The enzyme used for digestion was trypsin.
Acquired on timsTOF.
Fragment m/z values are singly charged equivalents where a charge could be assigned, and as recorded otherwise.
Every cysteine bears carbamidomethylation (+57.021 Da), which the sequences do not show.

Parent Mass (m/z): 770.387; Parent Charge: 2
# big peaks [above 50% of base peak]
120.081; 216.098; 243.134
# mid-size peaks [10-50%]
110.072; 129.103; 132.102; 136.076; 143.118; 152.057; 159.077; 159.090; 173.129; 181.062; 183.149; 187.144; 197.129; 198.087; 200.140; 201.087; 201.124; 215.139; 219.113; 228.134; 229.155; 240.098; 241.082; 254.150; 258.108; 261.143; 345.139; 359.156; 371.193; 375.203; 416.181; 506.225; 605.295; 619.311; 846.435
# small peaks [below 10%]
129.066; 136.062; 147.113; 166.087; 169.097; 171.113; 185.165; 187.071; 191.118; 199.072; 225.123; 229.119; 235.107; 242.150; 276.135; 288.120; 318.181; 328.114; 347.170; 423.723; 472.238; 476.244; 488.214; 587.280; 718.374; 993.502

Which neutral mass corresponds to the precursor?
By the relation M = (m/z − 1.00728) × 2, M is 1538.759 Da.

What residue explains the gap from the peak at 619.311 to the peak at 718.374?
The observed gap, 99.063, agrees with the residue mass of valine (V), 99.068.

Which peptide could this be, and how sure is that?
ITGEAFVQFASQEL, confident

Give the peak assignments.
120.081,F immonium
132.102,y1
187.144,a2
197.129,b2-18
215.139,b2
240.098,internal-GEA-18
243.134,y2-18
254.150,b3-18
258.108,internal-GEA
261.143,y2
288.120,internal-TGE
318.181,internal-AFV
345.139,internal-SQE
347.170,internal-QFA
359.156,internal-TGEA
371.193,y3-18
375.203,internal-FVQ
472.238,b5
476.244,y4
619.311,b6
718.374,b7
846.435,b8
993.502,b9

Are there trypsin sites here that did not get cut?
Zero.

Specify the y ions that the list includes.
y1, y2 and y4.

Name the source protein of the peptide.
Heterogeneous nuclear ribonucleoprotein F (Hnrnpf, Q9Z2X1), residues 151 to 164.

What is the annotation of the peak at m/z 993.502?
The peak at m/z 993.502 is b9: the first 9 residues (ITGEAFVQF), charge 1+.